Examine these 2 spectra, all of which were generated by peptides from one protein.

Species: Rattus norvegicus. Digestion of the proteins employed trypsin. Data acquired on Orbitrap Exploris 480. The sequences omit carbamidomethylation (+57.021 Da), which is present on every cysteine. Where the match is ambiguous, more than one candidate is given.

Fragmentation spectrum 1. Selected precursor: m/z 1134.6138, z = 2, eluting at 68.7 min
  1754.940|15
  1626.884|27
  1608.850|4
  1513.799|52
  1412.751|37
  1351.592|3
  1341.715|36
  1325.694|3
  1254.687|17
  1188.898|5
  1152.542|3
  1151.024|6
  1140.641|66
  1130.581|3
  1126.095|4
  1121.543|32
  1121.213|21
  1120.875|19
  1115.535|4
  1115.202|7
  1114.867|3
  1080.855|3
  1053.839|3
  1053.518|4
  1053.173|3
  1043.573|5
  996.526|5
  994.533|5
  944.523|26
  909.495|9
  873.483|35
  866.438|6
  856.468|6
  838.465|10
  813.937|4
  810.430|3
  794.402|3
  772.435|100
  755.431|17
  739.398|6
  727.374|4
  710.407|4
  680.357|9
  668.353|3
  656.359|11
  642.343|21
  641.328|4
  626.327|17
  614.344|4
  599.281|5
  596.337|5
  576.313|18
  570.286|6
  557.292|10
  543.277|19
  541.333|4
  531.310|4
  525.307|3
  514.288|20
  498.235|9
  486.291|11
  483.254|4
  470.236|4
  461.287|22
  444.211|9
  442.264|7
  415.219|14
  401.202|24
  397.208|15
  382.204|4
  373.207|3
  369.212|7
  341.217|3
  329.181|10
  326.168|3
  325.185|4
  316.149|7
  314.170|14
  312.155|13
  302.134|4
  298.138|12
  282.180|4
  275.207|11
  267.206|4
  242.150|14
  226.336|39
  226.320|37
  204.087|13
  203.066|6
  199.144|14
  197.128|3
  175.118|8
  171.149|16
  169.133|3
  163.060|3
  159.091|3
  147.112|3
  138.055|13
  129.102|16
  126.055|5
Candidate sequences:
* VVDSLQLTASNPVATPVDWKK, 0.99
Identified fragments: 772.435 y6, 1140.641 y10, 1513.799 y14, 1412.751 y13, 1341.715 y12, 873.483 y7, 1626.884 y15, 944.523 y8, 401.202 b4, 461.287 y3, 642.343 b6, 514.288 b5, 576.313 y4, 755.431 b7, 626.327 PVDWK internal, 1254.687 y11, 129.102 y1-H2O, 171.149 a2, 1754.940 y16, 415.219 VDSL internal, 314.170 b3, 242.150 LQ internal, 199.144 b2, 312.155 PVD internal, 298.138 DSL-H2O internal, 486.291 a5, 275.207 y2, 329.181 SLQ internal, 838.465 b8-H2O, 444.211 DSLQ internal, 498.235 PVDW internal, 909.495 b9-H2O, 316.149 DSL internal, 442.264 SLQL internal, 369.212 PVAT internal, 856.468 b8, 203.066 DS internal, 996.526 b10-H2O, 302.134 VDS internal, 813.937 y15^2, 1126.095 prec-NH3^2, 159.091 imm W, 197.128 PV internal, 147.112 y1, 169.133 PV-CO internal, 373.207 a4

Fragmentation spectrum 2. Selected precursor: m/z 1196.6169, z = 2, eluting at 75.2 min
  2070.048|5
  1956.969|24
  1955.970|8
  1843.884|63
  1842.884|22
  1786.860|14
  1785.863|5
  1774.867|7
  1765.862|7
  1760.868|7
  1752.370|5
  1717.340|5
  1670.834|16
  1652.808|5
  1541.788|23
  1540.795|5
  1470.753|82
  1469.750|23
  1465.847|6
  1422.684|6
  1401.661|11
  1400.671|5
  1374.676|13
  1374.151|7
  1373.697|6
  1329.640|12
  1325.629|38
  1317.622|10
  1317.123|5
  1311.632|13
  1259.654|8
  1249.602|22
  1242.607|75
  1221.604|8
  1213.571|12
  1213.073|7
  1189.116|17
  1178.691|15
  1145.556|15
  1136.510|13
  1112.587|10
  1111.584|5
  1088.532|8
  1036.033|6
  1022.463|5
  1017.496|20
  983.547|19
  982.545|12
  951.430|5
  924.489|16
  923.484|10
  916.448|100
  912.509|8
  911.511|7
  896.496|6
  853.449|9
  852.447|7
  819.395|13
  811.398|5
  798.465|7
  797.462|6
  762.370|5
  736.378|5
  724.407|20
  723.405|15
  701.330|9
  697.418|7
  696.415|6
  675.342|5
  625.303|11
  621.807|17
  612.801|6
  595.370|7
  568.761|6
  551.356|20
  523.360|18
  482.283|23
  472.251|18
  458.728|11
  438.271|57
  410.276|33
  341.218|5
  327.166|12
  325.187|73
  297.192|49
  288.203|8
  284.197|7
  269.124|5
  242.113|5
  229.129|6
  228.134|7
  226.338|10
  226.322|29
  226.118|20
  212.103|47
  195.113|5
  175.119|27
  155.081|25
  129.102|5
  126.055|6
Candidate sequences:
* PGGLLLGDEAPNFEANTTIGHIR, 0.99
Identified fragments: 325.187 b4, 438.271 b5, 297.192 a4, 212.103 b3, 410.276 a5, 175.119 y1, 155.081 b2, 1469.750 y13, 482.283 y4, 551.356 b6, 523.360 a6, 723.405 b8, 982.545 y9, 923.484 b10, 288.203 y2, 228.134 GGL internal, 595.370 y5, 852.447 b9, 284.197 GLL internal, 911.511 y8, 696.415 y6, 797.462 y7, 341.218 GGLL internal, 1540.795 y14, 1652.808 y15-NH3, 1111.584 y10

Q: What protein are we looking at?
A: Peroxiredoxin-6 (Prdx6, O35244).

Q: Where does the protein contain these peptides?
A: PGGLLLGDEAPNFEANTTIGHIR (2-24), VVDSLQLTASNPVATPVDWKK (163-183).

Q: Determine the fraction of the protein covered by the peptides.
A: Coverage by residue: 44 of 224 (20%).